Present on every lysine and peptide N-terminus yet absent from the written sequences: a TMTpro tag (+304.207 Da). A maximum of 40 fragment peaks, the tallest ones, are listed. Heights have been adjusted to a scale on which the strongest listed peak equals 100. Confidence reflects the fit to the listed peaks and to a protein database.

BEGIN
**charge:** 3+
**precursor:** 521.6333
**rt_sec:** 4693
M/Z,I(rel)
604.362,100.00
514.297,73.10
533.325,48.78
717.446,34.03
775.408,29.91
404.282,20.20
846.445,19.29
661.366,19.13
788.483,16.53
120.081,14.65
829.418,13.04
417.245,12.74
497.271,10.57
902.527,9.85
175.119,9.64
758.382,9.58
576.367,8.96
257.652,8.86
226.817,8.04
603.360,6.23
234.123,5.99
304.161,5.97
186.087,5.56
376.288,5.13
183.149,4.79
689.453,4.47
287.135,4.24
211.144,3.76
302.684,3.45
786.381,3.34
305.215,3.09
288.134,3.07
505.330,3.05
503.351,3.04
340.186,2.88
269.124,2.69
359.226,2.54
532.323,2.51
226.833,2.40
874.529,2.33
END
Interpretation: VEALANFPIER, 0.99
Formula: C65[13C]7H116N16[15N]2O20; Calculated mass: 1561.8789 Da; Matched intensity: 92%; Bonds covered: 10 of 10; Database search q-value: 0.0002
Labelled peaks:
m/z 120.081: immonium F
m/z 175.119: y1
m/z 183.149: internal PI-CO
m/z 186.087: internal AN
m/z 211.144: internal PI
m/z 257.652: y4++
m/z 287.135: y2-NH3
m/z 304.161: y2
m/z 305.215: tag ion
m/z 340.186: internal PIE
m/z 376.288: a1
m/z 404.282: b1
m/z 417.245: y3
m/z 497.271: y4-NH3
m/z 505.330: a2
m/z 514.297: y4
m/z 533.325: b2
m/z 576.367: a3
m/z 604.362: b3
m/z 661.366: y5
m/z 689.453: a4
m/z 717.446: b4
m/z 758.382: y6-NH3
m/z 775.408: y6
m/z 788.483: b5
m/z 829.418: y7-NH3
m/z 846.445: y7
m/z 874.529: a6
m/z 902.527: b6

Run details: Digestion: trypsin. Source instrument: Orbitrap Fusion Lumos.